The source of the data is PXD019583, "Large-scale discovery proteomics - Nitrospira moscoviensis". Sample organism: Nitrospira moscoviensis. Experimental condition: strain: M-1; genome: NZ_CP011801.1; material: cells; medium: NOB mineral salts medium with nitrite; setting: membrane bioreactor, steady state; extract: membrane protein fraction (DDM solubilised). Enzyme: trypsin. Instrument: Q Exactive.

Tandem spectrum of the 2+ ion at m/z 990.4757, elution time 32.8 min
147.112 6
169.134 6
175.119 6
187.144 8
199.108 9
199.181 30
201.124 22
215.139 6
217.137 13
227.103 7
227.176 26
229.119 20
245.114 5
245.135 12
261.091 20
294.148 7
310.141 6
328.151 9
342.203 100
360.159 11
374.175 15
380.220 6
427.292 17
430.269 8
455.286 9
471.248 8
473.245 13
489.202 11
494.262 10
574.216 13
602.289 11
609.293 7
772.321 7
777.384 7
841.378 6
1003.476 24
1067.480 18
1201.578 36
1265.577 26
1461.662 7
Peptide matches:
  LLDIMEPTPETMDSLM(ox)K [99%]
Chemical formula: C84H142N18O30S3
Monoisotopic mass: 1978.9301 Da
Precursor mass error: +3.4 ppm
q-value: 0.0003
Organism: Nitrospira moscoviensis
Observed mass: 1978.937 Da
Residues whose order the peaks leave open: M5-E6, P7-T8, P9-E10, T11-M12, S14-L15
Explained peaks:
147.112 6 y1
169.134 6 ?
175.119 6 ?
187.144 8 ?
199.108 9 int(PT)
199.181 30 a2
201.124 22 int(SL)
215.139 6 ?
217.137 13 ?
227.103 7 int(EP)
227.176 26 b2
229.119 20 int(LD)
245.114 5 ?
245.135 12 ?
261.091 20 int(ME)
294.148 7 y2
310.141 6 int(EPT-H2O)
328.151 9 int(EPT)
342.203 100 b3
360.159 11 int(DIM)
374.175 15 int(IME)
380.220 6 ?
427.292 17 a4
430.269 8 y4-CH4SO
455.286 9 b4
471.248 8 ?
473.245 13 int(LDIM)
489.202 11 int(DIME)
494.262 10 y4
574.216 13 int(PETMD)
602.289 11 ?
609.293 7 y5
772.321 7 ?
777.384 7 y7-CH4SO
841.378 6 y7
1003.476 24 y9-CH4SO
1067.480 18 y9
1201.578 36 y11-CH4SO
1265.577 26 y11
1461.662 7 y13-CH4SO